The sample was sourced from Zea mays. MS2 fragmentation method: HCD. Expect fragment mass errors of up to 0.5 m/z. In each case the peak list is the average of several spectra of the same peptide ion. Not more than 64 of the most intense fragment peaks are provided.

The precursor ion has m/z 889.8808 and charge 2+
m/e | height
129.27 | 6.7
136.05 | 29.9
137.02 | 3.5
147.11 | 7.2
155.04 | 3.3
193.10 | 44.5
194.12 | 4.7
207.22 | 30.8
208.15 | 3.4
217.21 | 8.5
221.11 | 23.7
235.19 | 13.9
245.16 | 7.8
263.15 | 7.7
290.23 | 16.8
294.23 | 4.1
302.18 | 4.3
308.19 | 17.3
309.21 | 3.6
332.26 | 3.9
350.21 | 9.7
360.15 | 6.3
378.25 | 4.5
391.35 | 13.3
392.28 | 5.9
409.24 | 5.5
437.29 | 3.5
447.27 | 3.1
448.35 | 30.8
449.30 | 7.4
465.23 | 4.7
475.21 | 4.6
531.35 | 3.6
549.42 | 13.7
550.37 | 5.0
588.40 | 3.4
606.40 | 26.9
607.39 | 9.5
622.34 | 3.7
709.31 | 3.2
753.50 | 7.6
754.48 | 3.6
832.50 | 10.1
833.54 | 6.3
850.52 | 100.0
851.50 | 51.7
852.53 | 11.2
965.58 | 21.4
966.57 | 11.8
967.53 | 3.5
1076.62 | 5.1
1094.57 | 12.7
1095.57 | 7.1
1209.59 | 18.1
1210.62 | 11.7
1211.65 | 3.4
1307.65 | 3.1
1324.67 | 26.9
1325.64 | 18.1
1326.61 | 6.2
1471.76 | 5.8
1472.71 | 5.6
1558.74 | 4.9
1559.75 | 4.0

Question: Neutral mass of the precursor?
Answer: In daltons, 1777.747, from (m/z − 1.00728) × 2.

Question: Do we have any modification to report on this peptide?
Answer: No.

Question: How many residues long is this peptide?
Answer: Residues: 16.

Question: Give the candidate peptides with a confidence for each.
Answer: GYSFDDEDPFGTGPFK
Chance of being right: 99%
Close rivals: none close

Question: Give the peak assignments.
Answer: {"y_8": 850.52, "y_8+i": 851.50, "a_2": 193.10, "y_4": 448.35, "imm. Y": 136.05, "y_6": 606.40, "y_12": 1324.67, "b_2": 221.11, "y_9": 965.58, "y_12+i": 1325.64, "y_11": 1209.59, "b_3": 308.19, "b_3-H2O": 290.23, "y_5": 549.42, "y_3": 391.35, "y_10": 1094.57, "y_9+i": 966.57, "y_11+i": 1210.62, "y_8-H2O": 832.50, "y_6+i": 607.39, "y_7": 753.50, "y_4+i": 449.30, "y_1": 147.11, "y_10+i": 1095.57, "y_1-H2O": 129.27, "y_13": 1471.76, "y_13+i": 1472.71, "y_10-H2O": 1076.62, "y_5+i": 550.37, "y_14": 1558.74, "y_2": 294.23, "y_14+i": 1559.75, "y_7+i": 754.48, "y_5-H2O": 531.35, "b_4-H2O": 437.29, "y_6-H2O": 588.40, "y_12-NH3": 1307.65}

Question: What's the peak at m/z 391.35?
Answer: What appears at m/z 391.35 is y_3, namely the last 3 residues (PFK), charge 1+.

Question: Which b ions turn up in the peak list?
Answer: b2 and b3.

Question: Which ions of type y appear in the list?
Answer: y1, y2, y3, y4, y5, y6, y7, y8, y9, y10, y11, y12, y13 and y14.